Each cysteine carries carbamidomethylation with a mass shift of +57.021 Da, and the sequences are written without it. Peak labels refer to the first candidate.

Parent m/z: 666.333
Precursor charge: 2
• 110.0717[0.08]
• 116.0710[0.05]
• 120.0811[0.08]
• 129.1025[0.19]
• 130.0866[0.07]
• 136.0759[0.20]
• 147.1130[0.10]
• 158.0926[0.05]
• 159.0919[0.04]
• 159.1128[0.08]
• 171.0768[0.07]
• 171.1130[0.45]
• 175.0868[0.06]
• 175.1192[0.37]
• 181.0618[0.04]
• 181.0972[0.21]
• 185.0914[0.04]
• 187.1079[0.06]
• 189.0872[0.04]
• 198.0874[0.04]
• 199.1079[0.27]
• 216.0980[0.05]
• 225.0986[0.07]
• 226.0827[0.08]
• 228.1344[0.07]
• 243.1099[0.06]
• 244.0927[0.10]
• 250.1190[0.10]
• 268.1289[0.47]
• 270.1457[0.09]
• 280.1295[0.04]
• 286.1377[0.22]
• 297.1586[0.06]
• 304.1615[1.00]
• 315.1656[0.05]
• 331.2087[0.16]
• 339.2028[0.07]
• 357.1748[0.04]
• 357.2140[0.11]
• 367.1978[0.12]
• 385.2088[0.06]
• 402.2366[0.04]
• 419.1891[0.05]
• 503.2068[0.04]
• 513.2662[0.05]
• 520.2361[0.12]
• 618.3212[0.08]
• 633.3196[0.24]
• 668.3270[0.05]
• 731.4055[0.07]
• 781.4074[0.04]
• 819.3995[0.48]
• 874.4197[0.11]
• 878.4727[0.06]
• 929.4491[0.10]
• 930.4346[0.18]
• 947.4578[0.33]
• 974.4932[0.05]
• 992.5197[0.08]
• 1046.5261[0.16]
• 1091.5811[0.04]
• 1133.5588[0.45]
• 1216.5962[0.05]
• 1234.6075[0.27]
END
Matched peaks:
175.1192: y1 +R
304.1615: y2 +E
419.1891: y3 +D
520.2361: y4 +T
633.3196: y5 +L
819.3995: y6 +W
947.4578: y7 +Q
1046.5261: y8 +V
1133.5588: y9 +S
1234.6075: y10 +T
199.1079: b2 +PT
286.1377: b3 +S
385.2088: b4 +V
513.2662: b5 +Q
158.0926: y1-NH3
503.2068: y4-NH3
929.4491: y7-H2O
930.4346: y7-NH3
1216.5962: y10-H2O
181.0972: b2-H2O
268.1289: b3-H2O
367.1978: b4-H2O
171.1130: a2
357.2140: a4
159.1128: SV-CO internal
171.0768: TS-H2O internal
187.1079: SV internal
189.0872: TS internal
228.1344: VQ internal
315.1656: SVQ internal
159.0919: immonium W
Rank 1: PTSVQWLTDER (0.99)
Chemical formula: C58H90N16O20; Calculated mass: 1330.6517 Da; Intensity explained: 72%; Bonds covered: 10 of 10; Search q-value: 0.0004; Precursor neutral mass: 1330.651 Da; Order not fixed by the main ion series: none

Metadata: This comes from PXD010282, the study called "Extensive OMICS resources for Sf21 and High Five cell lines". Organisms in this study: Spodoptera frugiperda and Trichoplusia ni. Sample conditions: strain: Sf21; material: cells; extract: tryptic peptides, high pH reversed-phase prefractionated; method: MaxQuant Andromeda peak list, HCD FTMS. Peptides were produced with trypsin as the protease. These are deconvoluted peaks, so an ion of higher charge, the precursor included, can appear at its 1+ m/z.